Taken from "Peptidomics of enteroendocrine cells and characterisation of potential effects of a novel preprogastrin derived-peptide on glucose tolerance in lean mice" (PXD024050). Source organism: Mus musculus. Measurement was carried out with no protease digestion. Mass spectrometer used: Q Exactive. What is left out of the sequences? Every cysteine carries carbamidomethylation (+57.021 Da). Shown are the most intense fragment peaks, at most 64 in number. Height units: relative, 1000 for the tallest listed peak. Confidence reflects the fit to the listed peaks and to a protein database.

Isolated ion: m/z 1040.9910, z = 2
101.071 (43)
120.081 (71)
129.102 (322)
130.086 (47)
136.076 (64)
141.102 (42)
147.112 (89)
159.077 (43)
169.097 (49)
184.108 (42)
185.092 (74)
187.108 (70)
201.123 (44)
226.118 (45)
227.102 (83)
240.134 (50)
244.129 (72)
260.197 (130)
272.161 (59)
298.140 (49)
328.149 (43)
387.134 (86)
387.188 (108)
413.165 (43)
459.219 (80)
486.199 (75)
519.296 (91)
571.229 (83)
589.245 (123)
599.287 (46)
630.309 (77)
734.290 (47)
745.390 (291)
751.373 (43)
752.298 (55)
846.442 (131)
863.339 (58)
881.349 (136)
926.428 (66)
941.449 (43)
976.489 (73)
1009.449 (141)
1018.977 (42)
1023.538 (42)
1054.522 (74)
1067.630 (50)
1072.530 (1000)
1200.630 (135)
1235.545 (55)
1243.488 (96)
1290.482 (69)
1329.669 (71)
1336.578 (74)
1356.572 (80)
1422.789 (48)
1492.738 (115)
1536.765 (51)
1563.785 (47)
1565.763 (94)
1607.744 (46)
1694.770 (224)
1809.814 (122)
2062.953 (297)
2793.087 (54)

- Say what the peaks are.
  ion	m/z
y1	147.112
y2	260.197
y4	519.296
y6	745.390
y7	846.442
y9	1072.530
y10	1200.630
y11	1329.669
y12	1492.738
y13	1607.744
y14	1694.770
y15	1809.814
b2	159.077
b3	272.161
b4	387.188
b6	589.245
b7	752.298
b8	881.349
b9	1009.449
b11	1235.545
b12	1336.578
y1-H2O	129.102
y1-NH3	130.086
y9-H2O	1054.522
b6-H2O	571.229
b7-H2O	734.290
b8-H2O	863.339
int(PE)	227.102
int(PET)	328.149
int(PEC)	387.134
int(PECV)	486.199
int(PECVL)	599.287
Y immonium	136.076

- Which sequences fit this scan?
  TGIDSDYEKPETPECVLK [99%]

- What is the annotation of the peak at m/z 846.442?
  m/z 846.442 is labelled y7, which refers to the last 7 residues (TPECVLK), charge 1+.

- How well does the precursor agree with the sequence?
  Since the calculated m/z is 1040.9908, the error works out to +0.2 ppm.

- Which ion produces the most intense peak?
  Ion y9 is the peak at m/z 1072.530: the last 9 residues (PETPECVLK), charge 1+.